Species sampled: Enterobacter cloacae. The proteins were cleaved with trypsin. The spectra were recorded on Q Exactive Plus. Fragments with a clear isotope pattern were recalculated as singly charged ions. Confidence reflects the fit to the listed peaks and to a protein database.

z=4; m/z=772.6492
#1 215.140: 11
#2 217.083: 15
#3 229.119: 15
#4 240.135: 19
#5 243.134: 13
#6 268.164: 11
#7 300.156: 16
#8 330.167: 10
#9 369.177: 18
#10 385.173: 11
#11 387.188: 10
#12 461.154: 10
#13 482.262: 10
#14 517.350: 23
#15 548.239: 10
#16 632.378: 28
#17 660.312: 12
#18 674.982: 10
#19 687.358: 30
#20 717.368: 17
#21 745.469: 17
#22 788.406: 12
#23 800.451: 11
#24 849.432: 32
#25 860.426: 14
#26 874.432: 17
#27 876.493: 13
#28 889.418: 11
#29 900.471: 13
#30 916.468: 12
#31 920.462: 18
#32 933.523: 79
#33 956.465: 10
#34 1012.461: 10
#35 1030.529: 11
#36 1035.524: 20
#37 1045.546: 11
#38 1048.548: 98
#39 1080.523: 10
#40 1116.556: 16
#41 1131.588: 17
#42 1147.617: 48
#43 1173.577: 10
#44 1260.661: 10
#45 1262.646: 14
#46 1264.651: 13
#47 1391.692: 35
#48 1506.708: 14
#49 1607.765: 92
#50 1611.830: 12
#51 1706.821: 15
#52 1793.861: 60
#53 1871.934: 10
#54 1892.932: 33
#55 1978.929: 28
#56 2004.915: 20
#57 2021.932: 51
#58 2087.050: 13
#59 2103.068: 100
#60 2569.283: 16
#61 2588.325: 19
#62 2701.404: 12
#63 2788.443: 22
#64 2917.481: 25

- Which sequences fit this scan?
  1) GLESIEVEKPIVSVTDEDVDGMLDTLRK, confident

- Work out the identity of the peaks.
  517.350: y4; 632.378: y5; 876.493: y7; 933.523: y8; 1048.548: y9; 1147.617: y10; 1262.646: y11; 1391.692: y12; 1506.708: y13; 1607.765: y14; 1706.821: y15; 1793.861: y16; 1892.932: y17; 2103.068: y19; 2588.325: y23; 2701.404: y24; 2788.443: y25; 2917.481: y26; 300.156: b3; 387.188: b4; 1030.529: y9-H2O; 369.177: b4-H2O; 482.262: b5-H2O; 215.140: internal TL; 217.083: internal ES; 229.119: internal EV; 243.134: internal LE; 330.167: internal LES; 461.154: internal TDED

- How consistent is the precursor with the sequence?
  That is an error of -0.5 ppm, since the calculated m/z is 772.6496.